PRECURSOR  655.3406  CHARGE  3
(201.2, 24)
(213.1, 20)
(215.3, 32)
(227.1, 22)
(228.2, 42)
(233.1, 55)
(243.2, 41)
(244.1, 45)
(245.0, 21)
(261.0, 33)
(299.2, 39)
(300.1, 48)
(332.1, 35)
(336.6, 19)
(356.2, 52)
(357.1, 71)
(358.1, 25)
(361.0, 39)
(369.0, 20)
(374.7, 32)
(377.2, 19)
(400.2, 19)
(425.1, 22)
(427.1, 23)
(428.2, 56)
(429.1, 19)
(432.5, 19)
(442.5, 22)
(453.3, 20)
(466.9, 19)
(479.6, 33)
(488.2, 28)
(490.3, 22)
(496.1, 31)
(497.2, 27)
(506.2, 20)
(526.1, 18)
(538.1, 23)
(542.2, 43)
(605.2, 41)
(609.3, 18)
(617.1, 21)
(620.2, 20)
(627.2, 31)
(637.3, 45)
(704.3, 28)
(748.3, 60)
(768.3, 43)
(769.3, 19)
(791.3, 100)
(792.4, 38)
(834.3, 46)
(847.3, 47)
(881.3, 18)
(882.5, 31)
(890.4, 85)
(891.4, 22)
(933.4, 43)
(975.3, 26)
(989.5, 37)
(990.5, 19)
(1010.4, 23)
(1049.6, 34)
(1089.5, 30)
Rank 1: STGKQDMVQVVSVDELTK
Match confidence: confident
Elemental formula: C82H142N22O31S
Calculated mass: 1962.9932 Da
Precursor error: +3.4 ppm
Bond coverage: 9 of 17
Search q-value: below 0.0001
Protein match: Menaquinol:cytochrome c reductase iron-sulfur subunit (qcrA, P46911)
Residues: 43-60
Taxon: Bacillus subtilis
Measured neutral mass: 1963.000 Da
Ions assigned: 357.1 [b4-NH3], 358.1 [b4-NH3 iso1], 374.7 [b7²⁺], 488.2 [b9²⁺], 490.3 [y4], 538.1 [b10²⁺], 605.2 [y5], 609.3 [y11²⁺], 617.1 [b6], 704.3 [y6], 748.3 [b7], 791.3 [y7], 792.4 [y7 iso1], 847.3 [b8], 890.4 [y8], 891.4 [y8 iso1], 975.3 [b9], 989.5 [y9], 990.5 [y9 iso1]

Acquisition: The sample comes from Bacillus subtilis subsp. subtilis NCIB 3610 = ATCC 6051 = DSM 10. Experimental condition: strain: NCIB 3610; material: pellicle biofilm cells; time: 28 h. Digestion enzyme: trypsin. Fragmentation method: HCD. The fragment scans are low resolution (about ±0.5 m/z).